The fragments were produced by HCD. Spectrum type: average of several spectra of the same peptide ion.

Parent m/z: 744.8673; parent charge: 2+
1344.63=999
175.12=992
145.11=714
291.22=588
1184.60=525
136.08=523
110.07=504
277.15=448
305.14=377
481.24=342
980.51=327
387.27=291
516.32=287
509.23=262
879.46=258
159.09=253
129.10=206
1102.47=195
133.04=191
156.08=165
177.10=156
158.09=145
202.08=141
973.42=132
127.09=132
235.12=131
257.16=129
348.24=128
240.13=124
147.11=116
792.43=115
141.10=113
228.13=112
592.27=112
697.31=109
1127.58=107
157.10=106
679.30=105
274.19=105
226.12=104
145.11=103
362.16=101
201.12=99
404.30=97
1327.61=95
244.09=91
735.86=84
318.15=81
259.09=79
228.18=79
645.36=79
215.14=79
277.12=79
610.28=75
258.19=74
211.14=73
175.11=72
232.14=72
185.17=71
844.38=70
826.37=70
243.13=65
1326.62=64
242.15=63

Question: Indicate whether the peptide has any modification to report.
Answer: Yes, it has an iTRAQ 4-plex tag on the N-terminus and carbamidomethylation on C1.

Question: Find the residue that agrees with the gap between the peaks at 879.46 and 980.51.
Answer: The match is threonine (T): gap 101.05, residue mass 101.05.

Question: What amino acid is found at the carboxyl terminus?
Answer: That is arginine (R).

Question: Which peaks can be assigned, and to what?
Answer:
y1 175.12
y2 274.19
y3 387.27
y4 516.32
y5 645.36
y6 792.43
y7 879.46
y8 980.51
y9 1127.58
y10 1184.60
b1 305.14
b2 362.16
b3 509.23
b4 610.28
b5 697.31
b6 844.38
b7 973.42
b8 1102.47
y1-NH3 158.09
y2-NH3 257.16
b4-H2O 592.27
b5-H2O 679.30
b6-H2O 826.37
a1 277.15
a3 481.24
precursor-H2O 2+ 735.86
internal EL-CO 215.14
internal EL 243.13
internal EE 259.09
internal FE 277.12
imm(C(cam)) 133.04
tag ion 145.11

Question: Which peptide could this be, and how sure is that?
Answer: [iTRAQ4plex]-C[Carbamidomethyl]GFTSFEELVR [very high, 99%]

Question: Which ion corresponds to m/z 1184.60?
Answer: m/z 1184.60 is identified as y10, representing the last 10 residues (GFTSFEELVR), charge 1+.

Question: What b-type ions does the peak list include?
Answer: b1, b2, b3, b4, b5, b6, b7 and b8.

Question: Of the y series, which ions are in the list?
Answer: y1, y2, y3, y4, y5, y6, y7, y8, y9 and y10.